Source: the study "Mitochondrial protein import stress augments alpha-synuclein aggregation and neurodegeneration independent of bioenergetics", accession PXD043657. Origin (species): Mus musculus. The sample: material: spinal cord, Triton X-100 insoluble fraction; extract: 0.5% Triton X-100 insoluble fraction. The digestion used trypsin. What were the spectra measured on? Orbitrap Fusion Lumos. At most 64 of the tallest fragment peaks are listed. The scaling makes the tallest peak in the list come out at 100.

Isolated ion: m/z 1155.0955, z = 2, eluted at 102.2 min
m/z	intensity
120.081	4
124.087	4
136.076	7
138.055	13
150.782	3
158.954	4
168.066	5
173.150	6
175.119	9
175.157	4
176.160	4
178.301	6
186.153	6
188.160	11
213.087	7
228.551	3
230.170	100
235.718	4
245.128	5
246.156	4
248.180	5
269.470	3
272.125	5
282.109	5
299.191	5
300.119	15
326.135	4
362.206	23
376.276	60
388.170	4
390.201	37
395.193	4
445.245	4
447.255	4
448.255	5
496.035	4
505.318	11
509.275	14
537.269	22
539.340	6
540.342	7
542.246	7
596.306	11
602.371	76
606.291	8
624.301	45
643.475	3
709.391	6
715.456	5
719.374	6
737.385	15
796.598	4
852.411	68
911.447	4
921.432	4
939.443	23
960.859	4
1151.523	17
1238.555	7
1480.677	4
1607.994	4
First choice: [TMT6plex]-C[Carbamidomethyl]FSIDSPDSLENIPEK[TMT6plex] (near certain)
Mods: a TMT 6/10/11-plex tag on the N-terminus, carbamidomethylation on C1 and a TMT 6/10/11-plex tag on K16
Calculated monoisotopic mass: 2308.1663 Da
Precursor mass error: +4.4 ppm
Matched intensity: 78%
Cleavages seen: 13 of 15
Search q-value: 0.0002
Observed mass: 2308.176 Da
Cleavage: one end was not made by the enzyme
Residues the ladder does not order: P7-D8, L10-E11
Annotation:
  120.081 imm F
  213.087 int PD
  230.170 cleaved tag
  282.109 int DSP-18
  300.119 int DSP
  362.206 a1
  376.276 y1
  390.201 b1
  505.318 y2
  509.275 a2
  537.269 b2
  542.246 int PDSLE
  596.306 a3
  602.371 y3
  606.291 b3-18
  624.301 b3
  709.391 a4
  715.456 y4
  719.374 b4-18
  737.385 b4
  852.411 b5
  911.447 a6
  921.432 b6-18
  939.443 b6
  1151.523 b8
  1238.555 b9
  1480.677 b11